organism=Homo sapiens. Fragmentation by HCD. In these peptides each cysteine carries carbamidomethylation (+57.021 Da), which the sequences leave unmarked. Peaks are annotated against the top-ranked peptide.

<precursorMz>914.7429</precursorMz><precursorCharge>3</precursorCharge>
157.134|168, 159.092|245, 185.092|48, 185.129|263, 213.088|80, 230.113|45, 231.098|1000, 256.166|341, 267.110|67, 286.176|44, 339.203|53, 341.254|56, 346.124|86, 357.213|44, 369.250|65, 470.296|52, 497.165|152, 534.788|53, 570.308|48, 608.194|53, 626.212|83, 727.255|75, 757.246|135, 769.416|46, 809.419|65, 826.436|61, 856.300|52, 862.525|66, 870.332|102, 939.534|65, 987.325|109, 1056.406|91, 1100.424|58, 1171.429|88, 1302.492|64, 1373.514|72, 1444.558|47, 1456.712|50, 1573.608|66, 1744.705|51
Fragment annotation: y2 +PD 231.10, y3 +D 346.12, y6 +HED 727.26, y7 +E 856.30, y8 +M 987.33, y9 +L 1100.42, b2 +AL 185.13, b3 +A 256.17, b4 +L 369.25, b5 +T 470.30, b8 +GNQ 769.42, b9 +G 826.44, b10 +I 939.53, b15 1456.71, y2-H2O 213.09, b9-NH3 809.42, a2 157.13, a4 341.25, int(EH) 267.11, int(ALT) 286.18, int(HEDD) 497.17, imm(W) 159.09
Proposed sequence: ALALTGNQGIEAAMDWLMEHEDDPD
Match confidence: confident, 99%
Next best: none
Molecular formula: C116H176N30O43S2
Backbone bonds with an ion: 14 of 24
Source protein: UBX domain-containing protein 1 (UBXN1, Q04323)
Organism: Homo sapiens
Order not fixed by the main ion series: A1-L2, G6-Q8, E11-D15, H20-D22, P24-D25